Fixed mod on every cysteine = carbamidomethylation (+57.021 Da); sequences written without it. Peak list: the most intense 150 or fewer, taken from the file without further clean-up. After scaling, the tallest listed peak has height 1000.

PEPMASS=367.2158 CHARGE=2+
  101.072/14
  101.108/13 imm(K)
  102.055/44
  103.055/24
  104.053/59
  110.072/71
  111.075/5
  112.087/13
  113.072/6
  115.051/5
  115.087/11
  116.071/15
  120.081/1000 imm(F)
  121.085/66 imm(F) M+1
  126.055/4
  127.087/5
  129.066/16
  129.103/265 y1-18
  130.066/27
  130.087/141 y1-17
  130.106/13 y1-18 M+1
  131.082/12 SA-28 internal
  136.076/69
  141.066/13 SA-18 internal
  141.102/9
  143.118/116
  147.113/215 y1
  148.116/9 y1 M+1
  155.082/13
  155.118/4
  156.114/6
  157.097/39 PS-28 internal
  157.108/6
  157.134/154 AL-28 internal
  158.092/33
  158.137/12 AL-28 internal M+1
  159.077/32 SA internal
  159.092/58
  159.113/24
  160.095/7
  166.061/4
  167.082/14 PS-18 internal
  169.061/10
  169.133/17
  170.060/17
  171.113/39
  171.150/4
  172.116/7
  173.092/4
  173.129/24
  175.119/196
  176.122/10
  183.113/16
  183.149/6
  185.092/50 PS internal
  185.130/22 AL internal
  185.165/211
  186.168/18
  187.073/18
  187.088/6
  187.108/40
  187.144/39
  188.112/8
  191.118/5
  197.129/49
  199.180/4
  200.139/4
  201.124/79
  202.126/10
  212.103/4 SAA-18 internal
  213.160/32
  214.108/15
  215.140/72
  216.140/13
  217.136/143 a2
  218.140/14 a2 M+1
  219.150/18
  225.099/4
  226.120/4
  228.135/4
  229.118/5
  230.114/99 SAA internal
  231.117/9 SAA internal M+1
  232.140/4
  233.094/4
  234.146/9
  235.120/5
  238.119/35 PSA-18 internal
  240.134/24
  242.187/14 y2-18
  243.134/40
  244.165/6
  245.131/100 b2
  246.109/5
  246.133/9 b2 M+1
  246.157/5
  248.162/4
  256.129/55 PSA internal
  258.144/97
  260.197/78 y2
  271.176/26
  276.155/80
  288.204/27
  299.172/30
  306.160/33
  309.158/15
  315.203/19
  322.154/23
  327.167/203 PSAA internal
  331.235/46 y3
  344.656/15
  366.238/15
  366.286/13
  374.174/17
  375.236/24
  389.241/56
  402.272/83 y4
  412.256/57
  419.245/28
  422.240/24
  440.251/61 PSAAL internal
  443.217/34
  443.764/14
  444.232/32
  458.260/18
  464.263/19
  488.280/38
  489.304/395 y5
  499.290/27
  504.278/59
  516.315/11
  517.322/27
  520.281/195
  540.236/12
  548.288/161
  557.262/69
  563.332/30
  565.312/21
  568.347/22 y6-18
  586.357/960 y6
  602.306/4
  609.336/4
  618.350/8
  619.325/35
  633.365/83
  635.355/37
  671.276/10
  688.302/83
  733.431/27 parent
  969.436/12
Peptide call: FPSAALK
How sure: 0.99
Could also be: none
Formula: C35H56N8O9
Bond coverage: 6 of 6
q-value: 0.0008
Source protein: poly(A)-specific ribonuclease (Tb06.3D8.300, Q583U3)
Position in protein: 28-34
Organism: Trypanosoma brucei
Precursor neutral mass: 732.417 Da

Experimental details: The biological material was derived from Trypanosoma brucei. Sample conditions: material: cells; time: bloodstream form. The digesting enzyme was trypsin. Spectrometer: Q Exactive. Where isotope peaks gave a fragment's charge, it was converted to its singly charged m/z.